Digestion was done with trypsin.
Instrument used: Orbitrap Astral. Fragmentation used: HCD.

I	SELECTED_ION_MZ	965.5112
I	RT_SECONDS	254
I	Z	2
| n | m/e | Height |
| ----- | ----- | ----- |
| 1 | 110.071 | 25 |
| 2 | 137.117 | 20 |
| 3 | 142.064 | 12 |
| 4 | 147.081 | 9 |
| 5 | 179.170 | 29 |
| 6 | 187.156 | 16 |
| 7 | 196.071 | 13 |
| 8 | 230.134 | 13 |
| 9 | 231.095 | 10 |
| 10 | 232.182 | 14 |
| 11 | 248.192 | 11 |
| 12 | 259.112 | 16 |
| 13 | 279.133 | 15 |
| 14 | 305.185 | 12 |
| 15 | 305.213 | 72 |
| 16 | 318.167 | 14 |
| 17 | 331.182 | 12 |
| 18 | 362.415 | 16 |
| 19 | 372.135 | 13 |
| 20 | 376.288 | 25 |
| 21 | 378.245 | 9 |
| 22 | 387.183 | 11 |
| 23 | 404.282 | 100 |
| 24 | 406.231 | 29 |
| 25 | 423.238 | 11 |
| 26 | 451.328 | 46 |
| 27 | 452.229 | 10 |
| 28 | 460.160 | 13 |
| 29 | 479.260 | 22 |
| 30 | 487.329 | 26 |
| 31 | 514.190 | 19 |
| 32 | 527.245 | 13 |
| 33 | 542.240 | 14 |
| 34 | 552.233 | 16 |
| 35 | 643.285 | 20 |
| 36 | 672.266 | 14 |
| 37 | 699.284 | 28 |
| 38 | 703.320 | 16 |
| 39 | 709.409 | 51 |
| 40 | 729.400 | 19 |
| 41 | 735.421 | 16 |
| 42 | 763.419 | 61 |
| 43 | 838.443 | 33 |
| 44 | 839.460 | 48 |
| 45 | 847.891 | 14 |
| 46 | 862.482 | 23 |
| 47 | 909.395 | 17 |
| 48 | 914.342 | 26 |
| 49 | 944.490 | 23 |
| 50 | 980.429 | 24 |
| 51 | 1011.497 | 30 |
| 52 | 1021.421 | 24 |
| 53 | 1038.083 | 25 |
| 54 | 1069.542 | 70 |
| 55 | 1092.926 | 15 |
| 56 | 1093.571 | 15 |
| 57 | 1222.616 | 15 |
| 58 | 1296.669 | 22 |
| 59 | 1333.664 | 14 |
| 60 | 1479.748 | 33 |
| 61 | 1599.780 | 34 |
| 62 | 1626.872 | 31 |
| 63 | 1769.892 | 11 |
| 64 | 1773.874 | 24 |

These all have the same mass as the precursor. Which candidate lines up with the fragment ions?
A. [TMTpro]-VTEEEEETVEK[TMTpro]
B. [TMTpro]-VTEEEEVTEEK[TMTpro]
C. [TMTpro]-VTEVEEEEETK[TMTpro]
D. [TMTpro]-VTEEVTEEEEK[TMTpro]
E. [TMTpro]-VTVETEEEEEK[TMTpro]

The answer is [TMTpro]-VTEEVTEEEEK[TMTpro], option D.

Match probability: 0.99
Fragment matches:
intact tag 305.21
a1 376.29
b1 404.28
y1 451.33
b2-H2O 487.33
y3 709.41
a4 735.42
b4 763.42
y4 838.44
b5 862.48
y8 1296.67